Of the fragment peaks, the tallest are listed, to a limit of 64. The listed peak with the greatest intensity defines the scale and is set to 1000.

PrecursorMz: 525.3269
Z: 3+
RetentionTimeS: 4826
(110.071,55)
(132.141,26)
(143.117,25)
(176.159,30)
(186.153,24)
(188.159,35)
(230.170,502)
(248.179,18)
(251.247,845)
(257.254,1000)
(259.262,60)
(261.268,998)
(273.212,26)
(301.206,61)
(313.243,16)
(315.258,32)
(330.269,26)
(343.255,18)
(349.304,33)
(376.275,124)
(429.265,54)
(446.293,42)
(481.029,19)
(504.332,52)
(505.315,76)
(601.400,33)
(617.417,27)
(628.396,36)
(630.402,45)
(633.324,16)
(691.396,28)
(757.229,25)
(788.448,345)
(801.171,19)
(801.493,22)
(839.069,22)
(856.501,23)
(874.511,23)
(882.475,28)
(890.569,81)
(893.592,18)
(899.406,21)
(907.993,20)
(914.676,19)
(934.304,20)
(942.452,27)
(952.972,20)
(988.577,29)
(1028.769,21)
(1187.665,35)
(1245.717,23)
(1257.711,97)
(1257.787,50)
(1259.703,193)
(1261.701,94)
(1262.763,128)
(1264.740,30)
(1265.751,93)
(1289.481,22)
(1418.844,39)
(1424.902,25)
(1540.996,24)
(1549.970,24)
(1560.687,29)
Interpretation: [+229.1629]-AQK[+229.1629]PWEK[+229.1629] (90%)
Modifications: a TMT 6/10/11-plex tag on the N-terminus, a TMT 6/10/11-plex tag on K3 and a TMT 6/10/11-plex tag on K7
Elemental formula: C65[13C]12H123N14[15N]3O17
Calculated mass: 1572.9596 Da
Mass error: -0.5 ppm
Explained intensity: 20%
Bond coverage: 6 of 6
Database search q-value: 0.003
Taxon: Mytilus galloprovincialis
Order not fixed by the main ion series: none
Matched peaks:
m/z 230.170: cleaved tag
m/z 273.212: a1+
m/z 301.206: b1+
m/z 376.275: y1+
m/z 429.265: b2+
m/z 505.315: y2+
m/z 691.396: y3+
m/z 788.448: y4+

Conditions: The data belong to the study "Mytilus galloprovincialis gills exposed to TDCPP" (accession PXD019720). In terms of species, the sample is from Mytilus galloprovincialis. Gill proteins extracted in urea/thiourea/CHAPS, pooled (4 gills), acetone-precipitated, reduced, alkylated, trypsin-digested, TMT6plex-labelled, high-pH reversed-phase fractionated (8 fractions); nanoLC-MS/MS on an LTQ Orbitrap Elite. The sample: run type: fraction series; material: gills; mixed conditions: control, solvent control (acetone) and TDCPP 10 µg/L at 7 and 28 days; extract: high pH reversed-phase peptide fraction; fraction: fraction 7. The digesting enzyme was trypsin. MS used: LTQ Orbitrap Elite.